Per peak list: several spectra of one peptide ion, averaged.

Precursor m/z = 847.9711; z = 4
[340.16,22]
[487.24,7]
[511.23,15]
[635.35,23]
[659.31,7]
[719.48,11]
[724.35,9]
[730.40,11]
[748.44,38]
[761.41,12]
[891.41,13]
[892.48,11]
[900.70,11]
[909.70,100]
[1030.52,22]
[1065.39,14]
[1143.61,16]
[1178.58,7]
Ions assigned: 487.24 is b9(2+), 511.23 is y5, 719.48 is a7, 730.40 is b7-17 or b14(2+), 761.41 is y7, 900.70 is y16-18(2+), 909.70 is y16(2+), 1030.52 is b10, 1065.39 is y19-18(2+) or y19-17(2+), 1143.61 is b11
Best match: NHGVILIPEGLVESIPELYALLQEIHGLHGK, probability 90%
Explained intensity: 63% | Backbone bonds with an ion: 6 of 30

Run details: Organism: Zea mays. Ion dissociation was performed by HCD. Expect fragment mass errors of up to 0.5 m/z.